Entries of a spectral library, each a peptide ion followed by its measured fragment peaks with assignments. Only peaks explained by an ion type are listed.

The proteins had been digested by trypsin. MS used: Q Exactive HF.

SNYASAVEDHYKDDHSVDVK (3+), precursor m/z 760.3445
mz = 129.102 rel = 0.44 ion = y1-H2O; mz = 130.087 rel = 0.13 ion = y1-NH3; mz = 136.076 rel = 0.59 ion = imm Y; mz = 143.118 rel = 0.12 ion = internal-AV-CO; mz = 147.113 rel = 0.25 ion = y1; mz = 159.077 rel = 0.09 ion = internal-AS; mz = 171.113 rel = 0.15 ion = internal-AV; mz = 174.088 rel = 0.10 ion = a2;
mz = 185.056 rel = 0.19 ion = b2-NH3; mz = 187.108 rel = 0.08 ion = internal-SV; mz = 202.082 rel = 1.00 ion = b2; mz = 207.113 rel = 0.11 ion = internal-YA-CO; mz = 212.103 rel = 0.07 ion = internal-ASA-H2O; mz = 230.114 rel = 0.05 ion = internal-ASA; mz = 235.109 rel = 0.09 ion = internal-YA; mz = 240.135 rel = 0.05 ion = internal-SAV-H2O;
mz = 246.181 rel = 0.39 ion = y2; mz = 253.094 rel = 0.07 ion = internal-DH; mz = 258.145 rel = 0.11 ion = internal-SAV; mz = 304.129 rel = 0.08 ion = internal-YAS-H2O; mz = 322.139 rel = 0.05 ion = internal-YAS; mz = 348.118 rel = 0.12 ion = b3-NH3; mz = 361.207 rel = 0.21 ion = y3; mz = 365.146 rel = 0.24 ion = b3;
mz = 460.275 rel = 0.09 ion = y4; mz = 547.305 rel = 0.11 ion = y5; mz = 684.372 rel = 0.18 ion = y6; mz = 799.394 rel = 0.07 ion = y7; mz = 914.418 rel = 0.07 ion = y8; mz = 922.423 rel = 0.09 ion = y16^2; mz = 957.933 rel = 0.05 ion = y17^2; mz = 1042.509 rel = 0.10 ion = y9;
mz = 1205.581 rel = 0.05 ion = y10; mz = 1342.626 rel = 0.07 ion = y11
Est. probability: 0.99